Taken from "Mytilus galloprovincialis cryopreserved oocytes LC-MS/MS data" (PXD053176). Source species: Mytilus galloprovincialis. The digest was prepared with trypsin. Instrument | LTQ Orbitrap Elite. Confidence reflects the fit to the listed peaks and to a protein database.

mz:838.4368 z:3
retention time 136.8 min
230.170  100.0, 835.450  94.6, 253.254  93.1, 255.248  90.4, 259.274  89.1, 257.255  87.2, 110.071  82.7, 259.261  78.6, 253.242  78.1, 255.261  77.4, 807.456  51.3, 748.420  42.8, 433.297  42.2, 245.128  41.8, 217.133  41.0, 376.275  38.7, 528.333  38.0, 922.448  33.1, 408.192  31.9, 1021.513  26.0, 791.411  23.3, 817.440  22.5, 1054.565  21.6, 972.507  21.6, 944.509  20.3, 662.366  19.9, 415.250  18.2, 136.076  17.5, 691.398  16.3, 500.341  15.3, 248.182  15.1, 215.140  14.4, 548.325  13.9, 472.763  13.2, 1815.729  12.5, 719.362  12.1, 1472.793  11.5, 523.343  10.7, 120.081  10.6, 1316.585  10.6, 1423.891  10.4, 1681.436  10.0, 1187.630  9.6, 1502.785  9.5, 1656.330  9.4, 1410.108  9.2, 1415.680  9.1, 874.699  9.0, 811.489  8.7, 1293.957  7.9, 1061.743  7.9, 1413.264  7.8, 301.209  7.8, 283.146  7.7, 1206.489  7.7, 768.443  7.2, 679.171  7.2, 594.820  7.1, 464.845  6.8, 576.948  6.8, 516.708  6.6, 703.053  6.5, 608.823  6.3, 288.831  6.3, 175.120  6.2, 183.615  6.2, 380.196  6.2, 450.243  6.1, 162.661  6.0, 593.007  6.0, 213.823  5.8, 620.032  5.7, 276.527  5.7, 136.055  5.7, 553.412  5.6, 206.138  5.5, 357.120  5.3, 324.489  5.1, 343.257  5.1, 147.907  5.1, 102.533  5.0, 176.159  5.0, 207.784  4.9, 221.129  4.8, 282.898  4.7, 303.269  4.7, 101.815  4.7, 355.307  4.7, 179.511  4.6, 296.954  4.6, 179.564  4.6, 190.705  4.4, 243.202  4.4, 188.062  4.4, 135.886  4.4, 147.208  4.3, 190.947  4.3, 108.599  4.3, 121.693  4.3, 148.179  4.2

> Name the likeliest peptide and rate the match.
[TMT6plex]-ANLYGSHPFYLVMENDGK[TMT6plex]
Match confidence: 0.99
Alternative assignments: -

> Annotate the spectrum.
376.275 y1 +K[TMT6plex]; 433.297 y2 +G; 548.325 y3 +D; 662.366 y4 +N; 791.411 y5 +E; 922.448 y6 +M; 1021.513 y7 +V; 301.209 b1 +[TMT6plex]-A; 415.250 b2 +N; 528.333 b3 +L; 691.398 b4 +Y; 748.420 b5 +G; 835.450 b6 +S; 972.507 b7 +H; 608.823 b9++ +PF; 817.440 b6-H2O; 500.341 a3; 807.456 a6; 944.509 a7; 408.192 int. PFY; 110.071 imm H; 120.081 imm F; 136.076 imm Y; 230.170 whole tag

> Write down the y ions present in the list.
y1, y2, y3, y4, y5, y6 and y7.

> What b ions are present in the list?
b1, b2, b3, b4, b5, b6, b7 and b9.

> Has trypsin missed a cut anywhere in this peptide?
No.

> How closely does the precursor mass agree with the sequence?
By calculation the m/z is 838.4348, which means an error of +2.4 ppm.